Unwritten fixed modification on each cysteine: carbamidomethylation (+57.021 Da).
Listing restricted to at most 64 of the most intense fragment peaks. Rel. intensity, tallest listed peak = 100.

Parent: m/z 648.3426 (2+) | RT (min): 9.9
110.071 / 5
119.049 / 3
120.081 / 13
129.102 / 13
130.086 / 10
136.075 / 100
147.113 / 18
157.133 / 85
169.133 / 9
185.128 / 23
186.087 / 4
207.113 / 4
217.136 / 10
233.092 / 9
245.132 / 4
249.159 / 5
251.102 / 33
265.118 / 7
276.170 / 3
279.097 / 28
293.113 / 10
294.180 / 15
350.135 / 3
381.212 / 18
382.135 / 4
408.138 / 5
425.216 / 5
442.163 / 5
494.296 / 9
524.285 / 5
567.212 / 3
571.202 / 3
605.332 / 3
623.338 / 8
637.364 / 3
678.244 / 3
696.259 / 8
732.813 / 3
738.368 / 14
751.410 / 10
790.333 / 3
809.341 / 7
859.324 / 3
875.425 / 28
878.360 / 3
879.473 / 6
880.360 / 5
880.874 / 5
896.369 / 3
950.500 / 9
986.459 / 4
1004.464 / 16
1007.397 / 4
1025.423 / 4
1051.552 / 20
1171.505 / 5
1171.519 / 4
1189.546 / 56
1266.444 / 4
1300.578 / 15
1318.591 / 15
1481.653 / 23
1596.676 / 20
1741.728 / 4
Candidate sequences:
#1 LMTAQNLVSYR, low
#2 IMTAQNLVSYR, low
Leucine and isoleucine cannot be told apart here.
Assignments for the first candidate:
110.071 / 5 unknown
119.049 / 3 unknown
120.081 / 13 unknown
129.102 / 13 unknown
130.086 / 10 unknown
136.075 / 100 immonium Y
147.113 / 18 unknown
157.133 / 85 unknown
169.133 / 9 unknown
185.128 / 23 unknown
186.087 / 4 unknown
207.113 / 4 unknown
217.136 / 10 a2
233.092 / 9 unknown
245.132 / 4 b2
249.159 / 5 unknown
251.102 / 33 unknown
265.118 / 7 unknown
276.170 / 3 unknown
279.097 / 28 unknown
293.113 / 10 unknown
294.180 / 15 unknown
350.135 / 3 unknown
381.212 / 18 unknown
382.135 / 4 unknown
408.138 / 5 unknown
425.216 / 5 y3
442.163 / 5 unknown
494.296 / 9 unknown
524.285 / 5 y4
567.212 / 3 unknown
571.202 / 3 unknown
605.332 / 3 unknown
623.338 / 8 unknown
637.364 / 3 y5
678.244 / 3 unknown
696.259 / 8 unknown
732.813 / 3 unknown
738.368 / 14 unknown
751.410 / 10 y6
790.333 / 3 unknown
809.341 / 7 unknown
859.324 / 3 unknown
875.425 / 28 unknown
878.360 / 3 unknown
879.473 / 6 y7
880.360 / 5 unknown
880.874 / 5 unknown
896.369 / 3 unknown
950.500 / 9 y8
986.459 / 4 unknown
1004.464 / 16 unknown
1007.397 / 4 unknown
1025.423 / 4 unknown
1051.552 / 20 y9
1171.505 / 5 unknown
1171.519 / 4 unknown
1189.546 / 56 unknown
1266.444 / 4 unknown
1300.578 / 15 unknown
1318.591 / 15 unknown
1481.653 / 23 unknown
1596.676 / 20 unknown
1741.728 / 4 unknown

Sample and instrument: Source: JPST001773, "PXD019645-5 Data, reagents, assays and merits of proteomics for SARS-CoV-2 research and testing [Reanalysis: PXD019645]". The sample was digested using trypsin. Acquired on Orbitrap Fusion Lumos.